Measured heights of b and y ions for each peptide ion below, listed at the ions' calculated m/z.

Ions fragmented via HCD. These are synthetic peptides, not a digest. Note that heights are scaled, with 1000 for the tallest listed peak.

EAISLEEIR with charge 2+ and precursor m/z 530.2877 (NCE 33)
175.119; 130 "y1"
201.087; 180 "b2"
288.203; 150 "y2"
314.171; 20 "b3"
401.203; 10 "b4"
417.246; 110 "y3"
546.288; 380 "y4"
659.372; 280 "y5"
746.404; 1000 "y6"
859.488; 210 "y7"
930.525; 30 "y8"

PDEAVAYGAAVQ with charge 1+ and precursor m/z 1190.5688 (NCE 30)
147.076; 90 "y1"
213.087; 180 "b2"
246.145; 120 "y2"
317.182; 20 "y3"
342.130; 480 "b3"
413.167; 1000 "b4"
512.235; 490 "b5"
583.272; 560 "b6"
608.304; 70 "y6"
679.341; 40 "y7"
746.336; 180 "b7"
803.357; 130 "b8"
874.394; 210 "b9"
945.431; 190 "b10"
1044.500; 40 "b11"

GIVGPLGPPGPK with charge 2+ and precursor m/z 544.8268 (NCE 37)
147.113; 10 "y1"
171.113; 420 "b2"
244.166; 60 "y2"
270.181; 60 "b3"
301.187; 60 "y3"
327.203; 40 "b4"
381.729; 320 "y8++"
398.240; 180 "y4"
410.240; 50 "y9++"
424.255; 10 "b5"
495.293; 630 "y5"
552.314; 1000 "y6"
665.398; 390 "y7"
762.451; 490 "y8"
819.472; 810 "y9"
918.541; 190 "y10"

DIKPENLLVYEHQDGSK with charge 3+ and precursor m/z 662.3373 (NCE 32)
147.113; 130 "y1"
229.118; 80 "b2"
234.145; 60 "y2"
291.166; 270 "y3"
336.159; 150 "y6++"
349.179; 80 "b6++"
357.213; 30 "b3"
400.680; 40 "y7++"
405.721; 80 "b7++"
406.193; 140 "y4"
462.263; 40 "b8++"
482.212; 250 "y8++"
531.746; 120 "y9++"
534.252; 240 "y5"
583.309; 70 "b5"
588.288; 50 "y10++"
644.830; 20 "y11++"
671.311; 530 "y6"
697.352; 380 "b6"
701.852; 100 "y12++"
766.373; 80 "y13++"
800.353; 390 "y7"
810.436; 520 "b7"
814.899; 800 "y14++"
847.923; 20 "b14++"
878.947; 180 "y15++"
919.950; 20 "b16++"
923.520; 180 "b8"
963.417; 1000 "y8"
1022.588; 80 "b9"
1062.485; 720 "y9"
1175.569; 280 "y10"
1288.653; 60 "y11"
1402.696; 70 "y12"

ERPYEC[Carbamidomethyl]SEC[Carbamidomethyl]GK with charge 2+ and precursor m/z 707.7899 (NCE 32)
147.113; 540 "y1"
204.134; 810 "y2"
286.151; 560 "b2"
364.165; 890 "y3"
493.208; 120 "y4"
565.218; 280 "y9++"
580.240; 210 "y5"
643.269; 650 "y10++"
675.310; 290 "b5"
740.270; 290 "y6"
835.340; 180 "b6"
869.313; 200 "y7"
922.372; 190 "b7"
1051.415; 1000 "b8"
1129.429; 570 "y9"
1211.446; 250 "b9"
1268.467; 330 "b10"